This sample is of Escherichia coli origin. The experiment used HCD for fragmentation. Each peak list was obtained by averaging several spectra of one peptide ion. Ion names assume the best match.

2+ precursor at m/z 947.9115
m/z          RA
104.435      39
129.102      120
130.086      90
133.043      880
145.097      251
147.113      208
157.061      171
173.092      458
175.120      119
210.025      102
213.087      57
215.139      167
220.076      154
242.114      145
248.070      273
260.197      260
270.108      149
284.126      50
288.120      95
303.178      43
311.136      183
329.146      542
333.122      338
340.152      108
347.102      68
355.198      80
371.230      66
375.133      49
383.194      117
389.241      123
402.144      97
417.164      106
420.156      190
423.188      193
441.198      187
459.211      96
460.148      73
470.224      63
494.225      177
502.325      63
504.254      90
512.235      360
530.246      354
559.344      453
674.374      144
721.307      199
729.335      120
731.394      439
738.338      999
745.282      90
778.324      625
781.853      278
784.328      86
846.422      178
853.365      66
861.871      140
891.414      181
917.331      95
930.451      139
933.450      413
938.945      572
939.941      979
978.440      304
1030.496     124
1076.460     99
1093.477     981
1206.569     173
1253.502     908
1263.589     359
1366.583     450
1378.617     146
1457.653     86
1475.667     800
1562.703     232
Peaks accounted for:
m/z 147.113: y1
m/z 260.197: y2
m/z 389.241: y3
m/z 502.325: y4
m/z 559.344: y5
m/z 674.374: y6
m/z 731.394: y7
m/z 846.422: y8
m/z 933.450: y9
m/z 1093.477: y10
m/z 1206.569: y11
m/z 1263.589: y12
m/z 1378.617: y13
m/z 1475.667: y14
m/z 738.338: y14++
m/z 1562.703: y15
m/z 781.853: y15++
m/z 861.871: y16++
m/z 173.092: b2
m/z 333.122: b3
m/z 420.156: b4
m/z 129.102: y1-H2O
m/z 130.086: y1-NH3
m/z 371.230: y3-H2O
m/z 1076.460: y10-NH3
m/z 1457.653: y14-H2O
m/z 729.335: y14-H2O++
m/z 853.365: y16-NH3++
m/z 402.144: b4-H2O
m/z 784.328: b8-H2O
m/z 145.097: a2
m/z 213.087: int(PD)
m/z 220.076: int(C[Carbamidomethyl]S-CO)
m/z 248.070: int(C[Carbamidomethyl]S)
m/z 270.108: int(PDG)
m/z 383.194: int(PDGL)
m/z 460.148: int(C[Carbamidomethyl]SPD)
m/z 133.043: imm C(cam)
Peptide: TAC[Carbamidomethyl]SPDGLC[Carbamidomethyl]SDGN[Deamidated]GLELK (confident)
PTMs: carbamidomethylation on C3, carbamidomethylation on C9 and deamidation on N13 | Cleavages seen: 16 of 17 | Stretches of unproven order: T1-A2